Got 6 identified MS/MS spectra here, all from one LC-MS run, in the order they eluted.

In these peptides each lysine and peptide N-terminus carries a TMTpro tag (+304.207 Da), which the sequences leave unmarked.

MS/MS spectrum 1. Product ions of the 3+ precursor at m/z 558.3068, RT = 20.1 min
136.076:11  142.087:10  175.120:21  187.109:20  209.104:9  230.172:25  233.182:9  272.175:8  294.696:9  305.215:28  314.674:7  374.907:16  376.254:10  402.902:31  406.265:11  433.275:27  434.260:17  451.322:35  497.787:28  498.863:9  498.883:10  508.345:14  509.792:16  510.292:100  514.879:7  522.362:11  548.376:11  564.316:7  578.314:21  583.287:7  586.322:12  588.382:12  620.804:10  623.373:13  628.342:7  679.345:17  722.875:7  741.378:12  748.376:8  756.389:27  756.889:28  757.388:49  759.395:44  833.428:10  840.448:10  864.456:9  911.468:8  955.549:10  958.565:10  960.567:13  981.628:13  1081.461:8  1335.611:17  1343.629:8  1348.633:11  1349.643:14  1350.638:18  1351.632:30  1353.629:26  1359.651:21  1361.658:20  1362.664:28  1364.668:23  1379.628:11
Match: QMDTNRDGK
How sure: 0.90
Lower-ranked matches: -
Explained intensity: 16%
Protein match: Neurocalcin-delta (Ncald, Q91X97)
Ions assigned:
- y1+, 451.322
- intact tag, 305.215
- y6++, 497.787
- b1+, 433.275
- b3+, 679.345
- y2+, 508.345
- y3+, 623.373
- b7++, 583.287
- b2+, 564.316

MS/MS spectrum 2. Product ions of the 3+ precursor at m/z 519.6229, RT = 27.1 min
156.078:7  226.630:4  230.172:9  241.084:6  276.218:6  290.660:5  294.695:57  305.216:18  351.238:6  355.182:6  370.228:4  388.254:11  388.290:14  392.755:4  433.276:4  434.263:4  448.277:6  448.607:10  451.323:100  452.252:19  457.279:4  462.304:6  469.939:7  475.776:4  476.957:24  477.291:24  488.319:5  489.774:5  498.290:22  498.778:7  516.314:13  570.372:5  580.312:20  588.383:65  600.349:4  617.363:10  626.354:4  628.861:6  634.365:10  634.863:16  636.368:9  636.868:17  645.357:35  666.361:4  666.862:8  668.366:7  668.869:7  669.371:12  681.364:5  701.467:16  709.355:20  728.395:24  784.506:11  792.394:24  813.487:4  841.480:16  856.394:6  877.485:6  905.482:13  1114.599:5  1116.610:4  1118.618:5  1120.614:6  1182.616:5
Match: M[Oxidation]QEM[Oxidation]LHK
How sure: 0.99
Lower-ranked matches: -
Explained intensity: 55%
Protein match: Septin-4 (Septin4, P28661)
Ions assigned:
- y1+, 451.323
- y2+, 588.383
- y2++, 294.695
- b3-CH4SO+, 645.357
- b4-CH4SO+, 792.394
- precursor-CH4SO+++, 498.290
- b3+, 709.355
- b2+, 580.312
- b1+, 452.252
- intact tag, 305.216
- y3+, 701.467
- b2-CH4SO+, 516.314
- b5-CH4SO+, 905.482
- y4-CH4SO+, 784.506
- b4+, 856.394
- y3++, 351.238
- y2-H2O+, 570.372
- a3+, 681.364

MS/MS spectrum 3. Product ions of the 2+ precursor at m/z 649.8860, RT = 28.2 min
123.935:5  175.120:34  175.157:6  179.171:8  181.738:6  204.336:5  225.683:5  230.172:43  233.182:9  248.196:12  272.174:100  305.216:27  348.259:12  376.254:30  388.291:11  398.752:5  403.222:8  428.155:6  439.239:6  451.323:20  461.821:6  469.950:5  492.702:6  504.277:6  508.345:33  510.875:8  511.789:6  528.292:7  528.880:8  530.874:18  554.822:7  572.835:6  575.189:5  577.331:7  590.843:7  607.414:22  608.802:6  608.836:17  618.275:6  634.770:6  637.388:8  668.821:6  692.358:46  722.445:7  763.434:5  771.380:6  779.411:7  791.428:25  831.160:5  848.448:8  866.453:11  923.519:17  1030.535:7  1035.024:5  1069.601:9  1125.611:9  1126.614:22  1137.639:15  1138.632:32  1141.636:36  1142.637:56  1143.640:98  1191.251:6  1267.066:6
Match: ASNDVGK
How sure: 0.95
Lower-ranked matches: -
Explained intensity: 26%
Protein match: Mast/stem cell growth factor receptor Kit (Kit, P05532)
Ions assigned:
- b4+, 692.358
- y2+, 508.345
- b1+, 376.254
- intact tag, 305.216
- b5+, 791.428
- y3+, 607.414
- y1+, 451.323
- y6+, 923.519
- a1+, 348.259
- b6+, 848.448
- y4+, 722.445
- b3+, 577.331
- a5+, 763.434

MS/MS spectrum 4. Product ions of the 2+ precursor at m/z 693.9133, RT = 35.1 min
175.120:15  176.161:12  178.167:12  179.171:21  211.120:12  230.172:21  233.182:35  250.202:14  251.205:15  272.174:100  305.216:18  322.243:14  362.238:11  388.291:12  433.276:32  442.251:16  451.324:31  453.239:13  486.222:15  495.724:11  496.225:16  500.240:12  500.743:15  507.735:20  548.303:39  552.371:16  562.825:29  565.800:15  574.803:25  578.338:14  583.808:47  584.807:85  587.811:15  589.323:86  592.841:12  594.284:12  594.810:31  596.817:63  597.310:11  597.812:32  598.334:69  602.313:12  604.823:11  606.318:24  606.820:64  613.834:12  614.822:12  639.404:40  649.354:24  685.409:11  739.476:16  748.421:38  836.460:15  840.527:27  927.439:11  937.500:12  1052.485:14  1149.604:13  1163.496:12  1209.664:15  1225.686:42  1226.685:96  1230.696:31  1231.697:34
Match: GADTVSTK
How sure: 0.90
Lower-ranked matches: -
Explained intensity: 15%
Protein match: Regulating synaptic membrane exocytosis protein 2 (Rims2, Q9EQZ7)
Ions assigned:
- y3+, 639.404
- b3+, 548.303
- b5+, 748.421
- b2+, 433.276
- y1+, 451.324
- b4+, 649.354
- intact tag, 305.216
- y2+, 552.371
- b1+, 362.238

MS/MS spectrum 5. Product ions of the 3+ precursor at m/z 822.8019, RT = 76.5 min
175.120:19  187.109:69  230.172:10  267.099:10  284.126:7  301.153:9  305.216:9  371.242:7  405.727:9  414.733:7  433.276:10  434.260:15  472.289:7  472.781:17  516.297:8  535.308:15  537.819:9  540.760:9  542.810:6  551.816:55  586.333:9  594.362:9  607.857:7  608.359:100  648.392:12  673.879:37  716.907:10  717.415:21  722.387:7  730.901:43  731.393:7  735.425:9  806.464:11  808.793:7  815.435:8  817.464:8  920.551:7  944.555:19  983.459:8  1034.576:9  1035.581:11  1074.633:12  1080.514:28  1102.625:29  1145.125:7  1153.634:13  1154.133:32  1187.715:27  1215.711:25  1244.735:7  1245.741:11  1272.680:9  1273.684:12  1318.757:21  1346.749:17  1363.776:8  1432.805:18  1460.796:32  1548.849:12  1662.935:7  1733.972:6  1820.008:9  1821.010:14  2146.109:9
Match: ETISAIDTSPKENTPVR
How sure: 0.99
Lower-ranked matches: -
Explained intensity: 18%
Protein match: Protein shisa-6 (Shisa6, Q3UH99)
Ions assigned:
- b4-H2O+, 717.415
- y1+, 175.120
- y10+, 1432.805
- b2+, 535.308
- b1+, 434.260
- b3+, 648.392
- b5+, 806.464
- b7+ iso1, 1035.581
- y10++, 716.907
- b4+, 735.425
- b7+, 1034.576
- y5+, 586.333
- intact tag, 305.216
- y8+, 1244.735
- y3+, 371.242
- y4+, 472.289

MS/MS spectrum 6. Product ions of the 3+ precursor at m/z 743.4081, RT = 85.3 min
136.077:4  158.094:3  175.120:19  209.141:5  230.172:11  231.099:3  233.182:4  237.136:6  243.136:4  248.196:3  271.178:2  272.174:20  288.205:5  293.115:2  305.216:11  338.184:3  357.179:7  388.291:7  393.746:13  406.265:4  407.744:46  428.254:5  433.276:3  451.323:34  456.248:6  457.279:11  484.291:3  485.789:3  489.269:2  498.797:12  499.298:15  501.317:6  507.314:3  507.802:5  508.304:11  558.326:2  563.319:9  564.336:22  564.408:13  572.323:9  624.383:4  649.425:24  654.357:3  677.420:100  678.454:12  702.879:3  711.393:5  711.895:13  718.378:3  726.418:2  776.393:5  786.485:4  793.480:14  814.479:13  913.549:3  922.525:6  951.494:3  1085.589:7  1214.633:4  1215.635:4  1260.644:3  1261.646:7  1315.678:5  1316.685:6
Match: TTGLHVTEYEDNLK
How sure: 0.90
Lower-ranked matches: -
Explained intensity: 69%
Protein match: Electron transfer flavoprotein-ubiquinone oxidoreductase, mitochondrial (Etfdh, Q921G7)
Ions assigned:
- b4+, 677.420
- b5++, 407.744
- y1+, 451.323
- a4+, 649.425
- b3+, 564.336
- b7-H2O++ iso1, 499.298
- y4+, 793.480
- b5+, 814.479
- y2+, 564.408
- b7-H2O++, 498.797
- y3+, 678.454
- intact tag, 305.216
- b6++, 457.279
- b8++, 572.323
- b8-H2O++, 563.319
- y6+, 1085.589
- y5+, 922.525
- internal HV, 237.136
- y8+ iso1, 1316.685
- y8+, 1315.678
- b7++, 507.802
- internal HV-CO, 209.141
- imm(Y), 136.077
- a5+, 786.485
- b1+, 406.265
- y7+ iso1, 1215.635
- y7+, 1214.633
- b6+, 913.549
- internal TE, 231.099
- b2+, 507.314
- internal HVT, 338.184
- b10++, 718.378
- internal EY, 293.115

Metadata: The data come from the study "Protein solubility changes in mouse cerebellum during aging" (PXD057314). The sample was prepared from Mus musculus. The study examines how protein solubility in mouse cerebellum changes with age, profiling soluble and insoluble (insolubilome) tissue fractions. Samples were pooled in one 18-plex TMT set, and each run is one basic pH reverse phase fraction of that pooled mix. Conditions of this sample: run type: fraction series; material: cerebellum; fraction: 64. Protease used: trypsin. Acquisition details: instrument Orbitrap Exploris 480, fragmentation HCD.